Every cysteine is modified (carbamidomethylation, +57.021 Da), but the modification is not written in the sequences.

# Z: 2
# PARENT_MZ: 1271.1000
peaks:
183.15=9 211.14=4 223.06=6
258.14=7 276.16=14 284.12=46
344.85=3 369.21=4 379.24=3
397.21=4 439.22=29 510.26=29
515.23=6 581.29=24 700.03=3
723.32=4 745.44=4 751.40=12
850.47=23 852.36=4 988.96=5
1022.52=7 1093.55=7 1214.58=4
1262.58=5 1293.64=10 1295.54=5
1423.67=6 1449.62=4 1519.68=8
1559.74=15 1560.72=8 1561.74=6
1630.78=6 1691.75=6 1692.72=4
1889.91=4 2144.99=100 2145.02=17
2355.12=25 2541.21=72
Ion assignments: y2 +EK (276.16) | y3 +Y (439.22) | y4 +A (510.26) | y5 +A (581.29) | y7 +GL (751.40) | y8 +V (850.47) | y10 +GD (1022.52) | y11 +A (1093.55) | y13 +EA (1293.64) | y15 +HE (1559.74) | y16 +A (1630.78) | y19(2+) +SMQ (988.96) | y21 +PA (2144.99) | y23 +PL (2355.12) | b3 +DAP (284.12) | b4 +L (397.21) | b15 (1519.68) | b17 +GD (1691.75) | y2-H2O (258.14) | a4 (369.21) | parent-NH3(2+) (1262.58) | parent (2541.21) | PL-CO internal (183.15) | PL internal (211.14) | APLP internal (379.24) | PASMQ internal (515.23)
Peptide call: DAPLPASMQAHEEAAGDVGLAAYEK - confident, 99%
Modified residues: none | Formula: C109H169N29O39S | Monoisotopic mass: 2540.1853 Da | Intensity explained: 86% | Bond coverage: 15 of 24 | Protein: Uncharacterized protein (NVIE_010650, A0A060HNZ6)

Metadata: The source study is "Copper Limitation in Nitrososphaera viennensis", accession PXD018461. The sample is from Nitrososphaera viennensis EN76. Sample conditions: strain: EN76; material: cells; treatment: copper limitation (TETA chelator); time: 13 days; extract: TRIzol protein extract. Protein digestion was performed with trypsin. The data come from Q Exactive Plus. Peaks come from MaxQuant's processed lists, in which most multiply charged fragments are given as 1+.